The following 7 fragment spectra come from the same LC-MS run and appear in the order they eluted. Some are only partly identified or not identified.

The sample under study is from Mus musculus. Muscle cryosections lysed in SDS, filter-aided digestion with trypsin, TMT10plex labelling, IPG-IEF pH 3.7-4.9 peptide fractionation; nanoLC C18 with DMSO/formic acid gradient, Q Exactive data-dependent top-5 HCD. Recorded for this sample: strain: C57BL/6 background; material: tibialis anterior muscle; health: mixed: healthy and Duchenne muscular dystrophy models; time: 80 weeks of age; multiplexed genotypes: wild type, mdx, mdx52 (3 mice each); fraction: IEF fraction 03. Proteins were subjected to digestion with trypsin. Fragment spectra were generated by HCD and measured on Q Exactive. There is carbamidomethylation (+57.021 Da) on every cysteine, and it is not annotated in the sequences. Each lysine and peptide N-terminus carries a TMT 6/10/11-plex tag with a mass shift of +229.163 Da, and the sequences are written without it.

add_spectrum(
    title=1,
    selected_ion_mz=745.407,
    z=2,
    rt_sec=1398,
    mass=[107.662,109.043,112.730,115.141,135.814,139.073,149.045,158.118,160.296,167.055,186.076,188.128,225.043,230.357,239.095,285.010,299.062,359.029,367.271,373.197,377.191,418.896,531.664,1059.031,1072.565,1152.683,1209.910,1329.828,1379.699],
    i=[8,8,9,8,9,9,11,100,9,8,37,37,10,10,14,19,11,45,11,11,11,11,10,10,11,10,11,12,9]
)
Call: unassigned

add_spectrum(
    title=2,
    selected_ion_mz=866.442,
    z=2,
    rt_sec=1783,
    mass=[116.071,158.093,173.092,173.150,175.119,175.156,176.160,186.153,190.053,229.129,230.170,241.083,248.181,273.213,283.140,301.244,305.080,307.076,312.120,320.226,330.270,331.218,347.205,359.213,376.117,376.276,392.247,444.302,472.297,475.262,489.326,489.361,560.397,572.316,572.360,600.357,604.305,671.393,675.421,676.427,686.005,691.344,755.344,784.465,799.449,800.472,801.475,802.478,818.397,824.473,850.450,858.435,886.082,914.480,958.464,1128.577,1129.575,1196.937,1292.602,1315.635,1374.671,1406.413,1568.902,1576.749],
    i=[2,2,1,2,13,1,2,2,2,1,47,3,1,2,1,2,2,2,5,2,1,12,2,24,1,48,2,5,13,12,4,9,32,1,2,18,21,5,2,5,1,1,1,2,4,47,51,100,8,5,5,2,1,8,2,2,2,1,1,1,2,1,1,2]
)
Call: ELQAQDVDEGATAR [high, 99%]
Protein: Obscurin (Obscn, A2AAJ9); Residues: 4929-4942; Organism: Mus musculus; Order taken from the database: V7-D8, G10-A11, T12-A13
Fragment annotation: 175.119 -> y1, 347.205 -> y3, 475.262 -> y5, 604.305 -> y6, 818.397 -> y8, 359.213 -> b1, 472.297 -> b2, 600.357 -> b3, 671.393 -> b4, 799.449 -> b5, 914.480 -> b6, 1128.577 -> b8, 158.093 -> y1-NH3, 229.129 -> y2-NH3, 331.218 -> a1, 444.302 -> a2, 572.360 -> a3, 230.170 -> whole tag, 1129.575 -> b8 iso1

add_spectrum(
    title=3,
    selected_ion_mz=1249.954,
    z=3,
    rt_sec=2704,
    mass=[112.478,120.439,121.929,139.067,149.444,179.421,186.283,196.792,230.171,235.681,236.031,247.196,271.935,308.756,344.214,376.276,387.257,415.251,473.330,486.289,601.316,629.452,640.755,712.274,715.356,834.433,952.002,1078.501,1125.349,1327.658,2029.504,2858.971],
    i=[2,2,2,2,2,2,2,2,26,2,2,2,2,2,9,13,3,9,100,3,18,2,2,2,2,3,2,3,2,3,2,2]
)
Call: NAADNFSEPSESSGAITARDEIDAPNASLDPK [fairly high, 90%]
Protein: Titin (Ttn, A2ASS6); Residues: 26470-26501; Organism: Mus musculus; Order taken from the database: F6-E8, P9-D30
Fragment annotation: 376.276 -> y1, 473.330 -> y2, 344.214 -> b1, 415.251 -> b2, 486.289 -> b3, 601.316 -> b4, 715.356 -> b5, 1078.501 -> b8, 387.257 -> a2, 230.171 -> whole tag

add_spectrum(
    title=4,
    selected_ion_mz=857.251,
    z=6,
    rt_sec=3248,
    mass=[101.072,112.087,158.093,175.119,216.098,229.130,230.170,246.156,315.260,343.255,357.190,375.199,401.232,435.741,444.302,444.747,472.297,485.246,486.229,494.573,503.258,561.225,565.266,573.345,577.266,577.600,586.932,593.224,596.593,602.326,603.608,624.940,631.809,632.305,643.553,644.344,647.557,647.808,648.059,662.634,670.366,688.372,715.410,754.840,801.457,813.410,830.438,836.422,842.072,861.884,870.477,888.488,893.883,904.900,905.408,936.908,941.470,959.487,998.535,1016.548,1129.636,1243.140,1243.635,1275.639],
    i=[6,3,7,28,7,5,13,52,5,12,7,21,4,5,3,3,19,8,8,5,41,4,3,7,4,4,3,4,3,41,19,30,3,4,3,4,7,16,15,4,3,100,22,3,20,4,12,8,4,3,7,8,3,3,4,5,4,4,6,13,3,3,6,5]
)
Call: unknown

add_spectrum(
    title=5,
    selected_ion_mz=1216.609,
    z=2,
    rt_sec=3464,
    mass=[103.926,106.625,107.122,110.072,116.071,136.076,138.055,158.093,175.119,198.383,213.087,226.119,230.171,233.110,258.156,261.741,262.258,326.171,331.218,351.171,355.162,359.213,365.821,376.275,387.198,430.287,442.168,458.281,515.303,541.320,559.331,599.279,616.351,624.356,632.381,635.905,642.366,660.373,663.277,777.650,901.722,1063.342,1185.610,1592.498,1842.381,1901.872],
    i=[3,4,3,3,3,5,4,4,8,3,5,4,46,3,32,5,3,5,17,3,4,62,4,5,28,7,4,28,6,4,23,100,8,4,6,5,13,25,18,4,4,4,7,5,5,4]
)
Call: EVTTPQELEALITDPDEM[Oxidation]R [fairly high, 90%]
Order taken from the database: P5-D14, P15-M18
Fragment annotation: 175.119 -> y1, 663.277 -> y5, 359.213 -> b1, 458.281 -> b2, 559.331 -> b3, 660.373 -> b4, 158.093 -> y1-NH3, 258.156 -> y2-CH4SO, 387.198 -> y3-CH4SO, 599.279 -> y5-CH4SO, 541.320 -> b3-H2O, 642.366 -> b4-H2O, 331.218 -> a1, 430.287 -> a2, 632.381 -> a4, 355.162 -> internal-PQE, 230.171 -> whole tag

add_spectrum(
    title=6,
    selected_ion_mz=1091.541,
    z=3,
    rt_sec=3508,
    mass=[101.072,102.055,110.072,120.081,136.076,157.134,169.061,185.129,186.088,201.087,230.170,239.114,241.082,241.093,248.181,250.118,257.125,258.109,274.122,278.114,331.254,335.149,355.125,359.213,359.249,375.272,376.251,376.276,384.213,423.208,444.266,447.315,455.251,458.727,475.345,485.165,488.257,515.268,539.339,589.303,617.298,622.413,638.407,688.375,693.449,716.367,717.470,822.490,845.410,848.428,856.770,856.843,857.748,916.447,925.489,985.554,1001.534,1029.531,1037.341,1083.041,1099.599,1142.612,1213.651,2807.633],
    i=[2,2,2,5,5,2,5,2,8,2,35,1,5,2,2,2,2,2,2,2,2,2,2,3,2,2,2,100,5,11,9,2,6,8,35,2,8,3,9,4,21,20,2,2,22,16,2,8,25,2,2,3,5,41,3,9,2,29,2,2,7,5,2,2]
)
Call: EEEVEALLAGQEDSNGCINYEAFVK [high, 99%]
Protein: Myosin light chain 1/3, skeletal muscle isoform (Myl1, P05977); Residues: 159-183; Organism: Mus musculus; Order taken from the database: G10-I18
Fragment annotation: 376.276 -> y1, 475.345 -> y2, 622.413 -> y3, 693.449 -> y4, 822.490 -> y5, 985.554 -> y6, 1099.599 -> y7, 359.213 -> b1, 488.257 -> b2, 617.298 -> b3, 716.367 -> b4, 845.410 -> b5, 916.447 -> b6, 1029.531 -> b7, 1142.612 -> b8, 1213.651 -> b9, 359.249 -> y1-NH3, 589.303 -> a3, 688.375 -> a4, 1001.534 -> a7, 157.134 -> internal-AL-CO, 185.129 -> internal-AL, 186.088 -> internal-GQ, 201.087 -> internal-EA, 250.118 -> internal-NY-CO, 257.125 -> internal-AGQ, 258.109 -> internal-QE, 274.122 -> internal-CI, 278.114 -> internal-NY, 101.072 -> imm(Q), 102.055 -> imm(E), 120.081 -> imm(F), 136.076 -> imm(Y), 230.170 -> whole tag

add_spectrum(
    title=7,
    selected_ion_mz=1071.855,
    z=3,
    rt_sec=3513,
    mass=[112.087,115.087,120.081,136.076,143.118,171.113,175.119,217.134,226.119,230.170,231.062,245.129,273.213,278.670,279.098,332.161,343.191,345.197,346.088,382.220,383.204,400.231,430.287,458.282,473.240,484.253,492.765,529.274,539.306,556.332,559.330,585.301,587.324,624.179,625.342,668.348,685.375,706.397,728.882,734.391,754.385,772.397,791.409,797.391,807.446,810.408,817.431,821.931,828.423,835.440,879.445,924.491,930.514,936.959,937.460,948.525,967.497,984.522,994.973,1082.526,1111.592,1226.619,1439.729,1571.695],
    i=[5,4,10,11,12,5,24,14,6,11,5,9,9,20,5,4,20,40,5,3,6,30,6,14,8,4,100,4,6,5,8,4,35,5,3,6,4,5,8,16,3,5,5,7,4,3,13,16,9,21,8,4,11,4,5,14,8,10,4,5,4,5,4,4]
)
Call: DLEFTIYDDDDVSPFLDGLEERPQR [high, 99%]
Protein: Proteasome subunit alpha type-1 (Psma1, Q9R1P4); Residues: 218-242; Organism: Mus musculus; Order taken from the database: P14-D17, G18-E20, P23-Q24
Fragment annotation: 175.119 -> y1, 400.231 -> y3, 556.332 -> y4, 278.670 -> y4²⁺, 685.375 -> y5, 343.191 -> y5²⁺, 984.522 -> y8, 492.765 -> y8²⁺, 728.882 -> y12²⁺, 772.397 -> y13²⁺, 821.931 -> y14²⁺, 879.445 -> y15²⁺, 936.959 -> y16²⁺, 345.197 -> b1, 458.282 -> b2, 587.324 -> b3, 734.391 -> b4, 835.440 -> b5, 948.525 -> b6, 1111.592 -> b7, 1226.619 -> b8, 1571.695 -> b11, 382.220 -> y3-H2O, 383.204 -> y3-NH3, 539.306 -> y4-NH3, 668.348 -> y5-NH3, 797.391 -> y6-NH3, 967.497 -> y8-NH3, 484.253 -> y8-NH3²⁺, 1082.526 -> y9-NH3, 1439.729 -> y12-NH3, 817.431 -> b5-H2O, 930.514 -> b6-H2O, 430.287 -> a2, 559.330 -> a3, 706.397 -> a4, 807.446 -> a5, 143.118 -> internal-GL-CO, 171.113 -> internal-GL, 217.134 -> internal-PF-CO, 226.119 -> internal-PQ, 231.062 -> internal-DD, 245.129 -> internal-PF, 279.098 -> internal-YD, 332.161 -> internal-SPF, 346.088 -> internal-DDD, 473.240 -> internal-PFLD, 112.087 -> imm(R-NH3), 120.081 -> imm(F), 136.076 -> imm(Y), 230.170 -> whole tag, 937.460 -> y16²⁺ iso1